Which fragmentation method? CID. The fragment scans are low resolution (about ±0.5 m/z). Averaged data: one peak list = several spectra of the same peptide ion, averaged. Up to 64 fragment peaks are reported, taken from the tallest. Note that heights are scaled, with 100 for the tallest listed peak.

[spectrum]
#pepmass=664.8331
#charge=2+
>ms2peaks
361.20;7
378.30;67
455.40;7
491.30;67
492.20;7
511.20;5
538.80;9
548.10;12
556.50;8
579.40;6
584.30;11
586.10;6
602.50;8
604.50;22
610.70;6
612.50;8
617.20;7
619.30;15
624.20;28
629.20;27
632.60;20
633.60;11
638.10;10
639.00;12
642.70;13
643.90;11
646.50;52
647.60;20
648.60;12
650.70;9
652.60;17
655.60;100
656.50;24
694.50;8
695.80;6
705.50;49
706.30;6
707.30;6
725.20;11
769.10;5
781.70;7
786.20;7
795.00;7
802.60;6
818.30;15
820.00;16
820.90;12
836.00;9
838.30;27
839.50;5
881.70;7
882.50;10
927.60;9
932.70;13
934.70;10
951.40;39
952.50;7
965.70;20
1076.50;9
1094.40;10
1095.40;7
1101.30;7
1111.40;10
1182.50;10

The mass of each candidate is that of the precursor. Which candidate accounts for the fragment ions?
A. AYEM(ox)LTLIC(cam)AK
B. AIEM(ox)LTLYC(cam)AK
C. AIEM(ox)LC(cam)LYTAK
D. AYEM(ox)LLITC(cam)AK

Chosen: A (AYEM(ox)LTLIC(cam)AK). Matched fragment ions of the b and y series: 16 for A, 5 for B, 4 for C and 12 for D.

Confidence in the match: very high
Fragment annotation: 361.20 -> y3-NH3 | 378.30 -> y3 | 491.30 -> y4 | 492.20 -> y4 iso1 | 511.20 -> b4 | 548.10 -> y9++ | 604.50 -> y5 | 624.20 -> b5 | 655.60 -> p-H2O++ | 705.50 -> y6 | 725.20 -> b6 | 818.30 -> y7 | 838.30 -> b7 | 951.40 -> b8 | 952.50 -> b8 iso1 | 965.70 -> y8 | 1076.50 -> y9-H2O | 1094.40 -> y9 | 1095.40 -> y9 iso1 | 1111.40 -> b9 | 1182.50 -> b10